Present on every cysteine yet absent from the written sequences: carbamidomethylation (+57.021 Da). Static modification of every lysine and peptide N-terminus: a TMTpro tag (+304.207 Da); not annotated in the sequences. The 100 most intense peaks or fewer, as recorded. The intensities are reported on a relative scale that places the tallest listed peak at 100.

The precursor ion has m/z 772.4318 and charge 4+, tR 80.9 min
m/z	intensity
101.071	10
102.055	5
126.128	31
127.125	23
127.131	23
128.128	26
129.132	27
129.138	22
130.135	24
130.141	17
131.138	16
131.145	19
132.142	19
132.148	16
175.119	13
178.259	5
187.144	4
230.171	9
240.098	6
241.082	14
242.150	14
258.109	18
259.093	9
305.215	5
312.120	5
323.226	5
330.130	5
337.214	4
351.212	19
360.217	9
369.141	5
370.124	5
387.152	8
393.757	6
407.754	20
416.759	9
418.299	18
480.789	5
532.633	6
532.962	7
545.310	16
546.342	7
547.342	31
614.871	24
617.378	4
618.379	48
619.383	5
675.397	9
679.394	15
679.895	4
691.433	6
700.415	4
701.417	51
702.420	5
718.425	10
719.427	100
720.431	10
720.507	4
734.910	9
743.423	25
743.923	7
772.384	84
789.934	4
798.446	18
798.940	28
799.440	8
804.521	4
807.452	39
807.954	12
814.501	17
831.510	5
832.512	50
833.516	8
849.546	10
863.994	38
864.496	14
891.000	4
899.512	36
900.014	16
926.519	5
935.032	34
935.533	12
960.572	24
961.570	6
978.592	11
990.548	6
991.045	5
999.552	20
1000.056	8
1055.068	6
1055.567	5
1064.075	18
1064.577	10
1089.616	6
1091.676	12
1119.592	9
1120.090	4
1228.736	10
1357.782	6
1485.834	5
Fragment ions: 175.119 is y1, 720.507 is y3, 849.546 is y4, 978.592 is y5, 1091.676 is y6, 546.342 is y6^2, 1228.736 is y7, 614.871 is y7^2, 1357.782 is y8, 679.394 is y8^2, 1485.834 is y9, 743.423 is y9^2, 807.452 is y10^2, 863.994 is y11^2, 899.512 is y12^2, 935.032 is y13^2, 999.552 is y14^2, 1064.075 is y15^2, 418.299 is b1, 547.342 is b2, 618.379 is b3, 719.427 is b4, 832.512 is b5, 960.572 is b6, 1089.616 is b7, 1055.068 is b16^2, 1119.592 is b17^2, 734.910 is y9-17^2, 798.446 is y10-18^2, 798.940 is y10-17^2, 891.000 is y12-17^2, 926.519 is y13-17^2, 990.548 is y14-18^2, 701.417 is b4-18, 814.501 is b5-18, 691.433 is a4, 804.521 is a5, 240.098 is internal-QE-18, 241.082 is internal-EE-18, 242.150 is internal-LQ, 258.109 is internal-QE, 259.093 is internal-EE, 312.120 is internal-EEA-18, 330.130 is internal-EEA, 369.141 is internal-QEE-18, 387.152 is internal-QEE, 101.071 is immonium Q, 102.055 is immonium E, 305.215 is tag ion, 126.128 is reporter, 127.125 is reporter, 127.131 is reporter, 128.128 is reporter, 129.132 is reporter, 129.138 is reporter, 130.135 is reporter, 130.141 is reporter, 131.138 is reporter, 131.145 is reporter, 132.142 is reporter, 132.148 is reporter, 619.383 is b3 isotope, 679.895 is y8^2 isotope, 702.420 is b4-18 isotope, 720.431 is b4 isotope, 743.923 is y9^2 isotope, 799.440 is y10-17^2 isotope, 807.954 is y10^2 isotope, 833.516 is b5 isotope, 864.496 is y11^2 isotope, 900.014 is y12^2 isotope, 935.533 is y13^2 isotope, 961.570 is b6 isotope, 991.045 is y14-18^2 isotope, 1000.056 is y14^2 isotope, 1055.567 is b16^2 isotope, 1064.577 is y15^2 isotope, 1120.090 is b17^2 isotope
ID: LEATLQEEAAIQQEHLEELKR [99%]
Monoisotopic mass: 3085.6905 Da | Precursor error: +2.5 ppm | Matched intensity: 84% | Backbone bonds with an ion: 19 of 20 | Source protein: Mitochondrial proton/calcium exchanger protein (Letm1, Q9Z2I0) | Species: Mus musculus | Observed mass: 3085.698 Da

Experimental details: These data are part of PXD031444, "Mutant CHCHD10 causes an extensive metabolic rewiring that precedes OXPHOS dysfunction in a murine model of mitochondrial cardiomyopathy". The sample analysed here came from Mus musculus. Experimental condition: material: heart. The enzyme used for digestion was trypsin. Acquired on Orbitrap Fusion Lumos with HCD.